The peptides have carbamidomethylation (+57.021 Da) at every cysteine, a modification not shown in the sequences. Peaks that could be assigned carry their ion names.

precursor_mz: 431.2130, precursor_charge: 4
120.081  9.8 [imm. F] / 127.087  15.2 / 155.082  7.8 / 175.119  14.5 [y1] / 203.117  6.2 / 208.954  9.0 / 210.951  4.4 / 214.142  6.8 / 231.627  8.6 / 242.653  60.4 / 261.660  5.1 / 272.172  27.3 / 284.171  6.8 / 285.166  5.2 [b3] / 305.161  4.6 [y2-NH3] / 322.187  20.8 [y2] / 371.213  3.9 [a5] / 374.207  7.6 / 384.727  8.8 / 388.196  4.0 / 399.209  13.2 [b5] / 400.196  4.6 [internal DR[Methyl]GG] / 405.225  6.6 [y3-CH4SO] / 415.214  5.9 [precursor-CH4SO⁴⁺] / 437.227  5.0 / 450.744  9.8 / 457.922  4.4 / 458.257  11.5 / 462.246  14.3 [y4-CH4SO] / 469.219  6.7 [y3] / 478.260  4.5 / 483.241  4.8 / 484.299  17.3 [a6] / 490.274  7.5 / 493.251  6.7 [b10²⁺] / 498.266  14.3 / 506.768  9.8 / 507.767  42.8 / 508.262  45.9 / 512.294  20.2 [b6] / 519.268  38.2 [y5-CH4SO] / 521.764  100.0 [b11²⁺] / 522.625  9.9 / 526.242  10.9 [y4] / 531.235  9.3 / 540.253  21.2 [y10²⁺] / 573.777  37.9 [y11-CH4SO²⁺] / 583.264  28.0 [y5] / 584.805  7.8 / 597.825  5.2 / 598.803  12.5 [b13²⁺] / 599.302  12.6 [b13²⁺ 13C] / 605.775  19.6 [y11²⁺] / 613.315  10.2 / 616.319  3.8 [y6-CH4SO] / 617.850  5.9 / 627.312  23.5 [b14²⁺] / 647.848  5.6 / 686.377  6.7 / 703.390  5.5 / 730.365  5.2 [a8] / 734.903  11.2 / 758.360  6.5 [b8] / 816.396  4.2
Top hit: GGR[Methyl]GGLMDR[Methyl]GGPGGM[Oxidation]FR (confidence 85%)
PTMs: methylation on R3, methylation on R9 and oxidation on M15 | Molecular formula: C70H116N26O21S2 | Intensity explained: 53% | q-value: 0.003 | From protein: RNA-binding protein EWS (EWSR1, Q01844) | Protein positions: 573-589 | Organism: Homo sapiens | Residues whose order the peaks leave open: G1-R3, R9-G10

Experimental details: The specimen is from Homo sapiens. Digest: trypsin. The peptide ions were fragmented by HCD.